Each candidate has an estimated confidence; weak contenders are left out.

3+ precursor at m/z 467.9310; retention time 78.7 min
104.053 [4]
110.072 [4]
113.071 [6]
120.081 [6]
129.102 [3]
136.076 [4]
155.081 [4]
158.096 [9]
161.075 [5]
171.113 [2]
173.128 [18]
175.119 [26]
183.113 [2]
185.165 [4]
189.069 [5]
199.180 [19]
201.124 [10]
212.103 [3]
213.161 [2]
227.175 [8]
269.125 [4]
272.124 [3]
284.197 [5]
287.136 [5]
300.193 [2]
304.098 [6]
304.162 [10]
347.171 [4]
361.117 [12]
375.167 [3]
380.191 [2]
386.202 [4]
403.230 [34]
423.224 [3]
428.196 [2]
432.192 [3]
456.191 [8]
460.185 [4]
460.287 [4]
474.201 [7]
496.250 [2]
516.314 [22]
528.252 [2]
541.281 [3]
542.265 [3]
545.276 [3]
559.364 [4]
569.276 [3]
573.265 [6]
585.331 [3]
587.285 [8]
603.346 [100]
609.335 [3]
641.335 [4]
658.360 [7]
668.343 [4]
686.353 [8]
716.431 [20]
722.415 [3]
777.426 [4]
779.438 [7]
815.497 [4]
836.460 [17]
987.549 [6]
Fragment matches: 175.119 [y1 +R], 304.162 [y2 +E], 403.230 [y3 +V], 516.314 [y4 +L], 603.346 [y5 +S], 716.431 [y6 +I], 815.497 [y7 +V], 987.549 [y9 +GD], 227.175 [b2 +IL], 284.197 [b3 +G], 587.285 [b6 +MGD], 686.353 [b7 +V], 287.136 [y2-NH3], 386.202 [y3-NH3], 585.331 [y5-H2O], 569.276 [b6-H2O], 668.343 [b7-H2O], 199.180 [a2], 658.360 [a7], 161.075 [internal GM-CO], 171.113 [internal LG], 173.128 [internal IS-CO], 183.113 [internal IS-H2O], 185.165 [internal VI-CO], 189.069 [internal GM], 201.124 [internal IS], 213.161 [internal VI], 272.124 [internal GDV], 300.193 [internal VIS], 304.098 [internal MGD], 361.117 [internal GMGD], 104.053 [imm. M]
Proposed sequence: ILGMGDVISLVER
Estimated confidence: 0.99
Also possible: -
Modified residues: none
Backbone bonds with an ion: 10 of 12
Observed mass: 1400.771 Da

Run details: Material from Maribacter sp. MAR_2009_72 was analysed. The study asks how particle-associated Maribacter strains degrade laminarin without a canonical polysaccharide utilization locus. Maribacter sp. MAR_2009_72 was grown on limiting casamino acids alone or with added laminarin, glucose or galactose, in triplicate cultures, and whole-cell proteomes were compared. Sample details: strain: MAR_2009_72 (DSM 29384); material: cells; medium: HaHa_100V with 0.3 g/L casamino acids; treatment: galactose; dose: 2 g/L; time: harvest at OD600 0.25. Proteins were proteolysed with trypsin. Fragmentation by HCD; spectra measured on Q Exactive HF.